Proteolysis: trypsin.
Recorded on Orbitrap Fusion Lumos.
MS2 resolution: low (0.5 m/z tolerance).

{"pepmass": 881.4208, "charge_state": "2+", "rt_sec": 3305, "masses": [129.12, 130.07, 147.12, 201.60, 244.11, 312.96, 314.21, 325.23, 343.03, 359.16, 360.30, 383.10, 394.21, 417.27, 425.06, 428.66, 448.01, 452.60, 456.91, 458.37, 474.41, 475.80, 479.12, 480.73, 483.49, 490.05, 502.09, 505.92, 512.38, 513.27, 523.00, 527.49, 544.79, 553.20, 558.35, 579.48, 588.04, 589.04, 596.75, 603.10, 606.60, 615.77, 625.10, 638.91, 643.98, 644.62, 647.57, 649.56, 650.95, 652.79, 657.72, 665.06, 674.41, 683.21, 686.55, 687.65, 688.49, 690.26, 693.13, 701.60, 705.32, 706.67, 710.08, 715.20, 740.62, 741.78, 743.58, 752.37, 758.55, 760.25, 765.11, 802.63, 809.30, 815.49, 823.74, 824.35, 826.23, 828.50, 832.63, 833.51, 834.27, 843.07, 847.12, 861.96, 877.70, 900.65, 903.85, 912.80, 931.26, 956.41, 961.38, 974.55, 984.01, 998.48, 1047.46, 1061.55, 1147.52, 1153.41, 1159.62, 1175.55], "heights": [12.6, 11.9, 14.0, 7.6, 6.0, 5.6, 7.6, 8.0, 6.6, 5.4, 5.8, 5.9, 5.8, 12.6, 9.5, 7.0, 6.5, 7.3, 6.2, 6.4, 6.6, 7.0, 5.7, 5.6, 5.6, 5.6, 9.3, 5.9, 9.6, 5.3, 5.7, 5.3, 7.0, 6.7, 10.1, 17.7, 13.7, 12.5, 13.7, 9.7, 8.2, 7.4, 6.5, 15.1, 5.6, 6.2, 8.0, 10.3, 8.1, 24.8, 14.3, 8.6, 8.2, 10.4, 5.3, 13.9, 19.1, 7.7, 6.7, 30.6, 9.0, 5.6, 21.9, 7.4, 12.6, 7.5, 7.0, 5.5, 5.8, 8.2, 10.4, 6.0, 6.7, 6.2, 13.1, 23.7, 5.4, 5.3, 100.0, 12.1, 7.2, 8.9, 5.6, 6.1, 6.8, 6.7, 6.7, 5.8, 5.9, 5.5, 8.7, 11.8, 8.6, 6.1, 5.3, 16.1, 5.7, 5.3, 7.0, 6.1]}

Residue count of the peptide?
The peptide has 14 residues.

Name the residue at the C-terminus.
Lysine (K).

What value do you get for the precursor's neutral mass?
The neutral mass is 1760.827 Da, from (m/z − 1.00728) × 2.

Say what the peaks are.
{"a1 or y1-18": 129.12, "y1": 147.12, "y3": 360.30, "b7-98(2+)": 417.27, "b4": 512.38, "y5": 603.10, "b5": 649.56, "b11-98(2+)": 652.79, "b11(2+)": 701.60, "b12-98(2+)": 710.08, "parent-98(2+)": 832.63, "b7": 931.26, "b9-98": 1061.55, "b9": 1159.62, "b10-98": 1175.55}

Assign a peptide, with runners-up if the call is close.
- RIIEHS(ph)DVENENVK [almost certain, 99%]

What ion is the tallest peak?
The ion parent-98(2+) gives the peak at m/z 832.63; it corresponds to the whole peptide after loss of phosphoric acid.

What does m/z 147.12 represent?
Peak at m/z 147.12, assigned y1: the last residue (K), charge 1+.